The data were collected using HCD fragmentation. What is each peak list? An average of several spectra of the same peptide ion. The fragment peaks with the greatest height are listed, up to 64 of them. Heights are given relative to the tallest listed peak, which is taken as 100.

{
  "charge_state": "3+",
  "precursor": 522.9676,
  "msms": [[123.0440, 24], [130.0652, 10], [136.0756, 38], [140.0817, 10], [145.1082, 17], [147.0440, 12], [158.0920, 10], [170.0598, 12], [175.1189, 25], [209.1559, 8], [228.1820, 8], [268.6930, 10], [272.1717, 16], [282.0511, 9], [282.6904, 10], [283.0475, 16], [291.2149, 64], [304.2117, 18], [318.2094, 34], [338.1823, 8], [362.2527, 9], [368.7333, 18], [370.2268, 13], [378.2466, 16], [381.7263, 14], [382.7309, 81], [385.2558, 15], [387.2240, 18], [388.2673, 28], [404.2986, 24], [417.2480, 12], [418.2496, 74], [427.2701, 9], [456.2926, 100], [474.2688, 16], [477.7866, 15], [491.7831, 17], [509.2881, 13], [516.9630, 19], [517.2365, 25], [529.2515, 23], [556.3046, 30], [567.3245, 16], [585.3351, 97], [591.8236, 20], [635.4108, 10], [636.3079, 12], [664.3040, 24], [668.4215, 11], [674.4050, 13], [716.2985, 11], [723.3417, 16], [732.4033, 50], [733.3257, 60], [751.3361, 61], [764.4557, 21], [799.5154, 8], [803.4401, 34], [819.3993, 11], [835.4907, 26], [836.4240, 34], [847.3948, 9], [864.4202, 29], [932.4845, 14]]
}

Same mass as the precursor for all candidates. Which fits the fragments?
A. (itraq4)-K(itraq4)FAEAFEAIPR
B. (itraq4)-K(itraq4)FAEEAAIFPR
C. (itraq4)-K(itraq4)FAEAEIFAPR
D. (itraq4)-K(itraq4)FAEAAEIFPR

Option: A; peptide: (itraq4)-K(itraq4)FAEAFEAIPR. b and y ions matched: 19 for A, 11 for B, 13 for C and 13 for D.

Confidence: 0.99
Ions assigned: 145.1082: whole tag, 158.0920: y_1-NH3+, 175.1189: y_1+, 209.1559: b_1++, 272.1717: y_2+, 282.6904: b_2++, 318.2094: b_3++, 382.7309: b_4++, 385.2558: y_3+, 418.2496: b_5++, 456.2926: y_4+, 491.7831: b_6++, 516.9630: p-H2O+++, 556.3046: b_7++, 567.3245: y_5-H2O+, 585.3351: y_5+, 591.8236: b_8++, 635.4108: b_3+, 732.4033: y_6+, 764.4557: b_4+, 803.4401: y_7+, 835.4907: b_5+, 932.4845: y_8+